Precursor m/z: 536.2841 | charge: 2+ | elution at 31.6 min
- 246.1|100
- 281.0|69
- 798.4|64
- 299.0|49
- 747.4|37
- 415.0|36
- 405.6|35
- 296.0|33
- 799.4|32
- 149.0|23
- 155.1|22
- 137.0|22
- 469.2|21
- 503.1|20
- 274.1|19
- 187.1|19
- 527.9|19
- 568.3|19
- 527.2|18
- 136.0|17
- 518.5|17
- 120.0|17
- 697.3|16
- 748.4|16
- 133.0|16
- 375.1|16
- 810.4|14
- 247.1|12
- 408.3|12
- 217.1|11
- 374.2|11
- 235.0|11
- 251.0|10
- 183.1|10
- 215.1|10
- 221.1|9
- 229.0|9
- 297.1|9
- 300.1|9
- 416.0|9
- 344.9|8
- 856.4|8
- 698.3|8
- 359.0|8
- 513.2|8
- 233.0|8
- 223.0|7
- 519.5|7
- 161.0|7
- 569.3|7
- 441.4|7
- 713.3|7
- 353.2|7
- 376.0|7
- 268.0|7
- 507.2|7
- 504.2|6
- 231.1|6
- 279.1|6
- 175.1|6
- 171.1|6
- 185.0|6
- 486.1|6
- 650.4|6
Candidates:
  C[+57.0215]LTEVSNLK[+8.0142] | 99%
Modifications: carbamidomethylation on C1 and a heavy SILAC label on K9
Theoretical neutral mass: 1070.5521 Da
Matched intensity: 38%
Bonds covered: 6 of 8
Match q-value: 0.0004
Protein: Exportin-1 (CRM1, P30822)
Taxon: Saccharomyces cerevisiae
Measured neutral mass: 1070.554 Da
Stretches of unproven order: C1-L2, S6-N7
What each peak is:
155.1,y1
268.0,y2
469.2,y4
235.0,y4^2
568.3,y5
697.3,y6
798.4,y7
274.1,b2
375.1,b3
504.2,b4
137.0,y1-H2O
486.1,b4-H2O
133.0,a1
246.1,a2
527.2,prec-H2O^2
569.3,y5 iso1
698.3,y6 iso1
799.4,y7 iso1

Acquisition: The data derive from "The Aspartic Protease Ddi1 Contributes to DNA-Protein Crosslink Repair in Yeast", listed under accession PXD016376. The sample derives from Saccharomyces cerevisiae. The study asks whether the conserved aspartic protease Ddi1 helps repair DNA-protein crosslinks in budding yeast. Chromatin from yeast lacking WSS1 and DDI1, complemented with either wild-type DDI1 or the protease-dead ddi1-D220A and treated with hydroxyurea, was compared by SILAC proteomics. Proteins were proteolysed with trypsin. The spectra come from Orbitrap Fusion, and fragmentation was by HCD. MS2 resolution: low (0.5 m/z tolerance).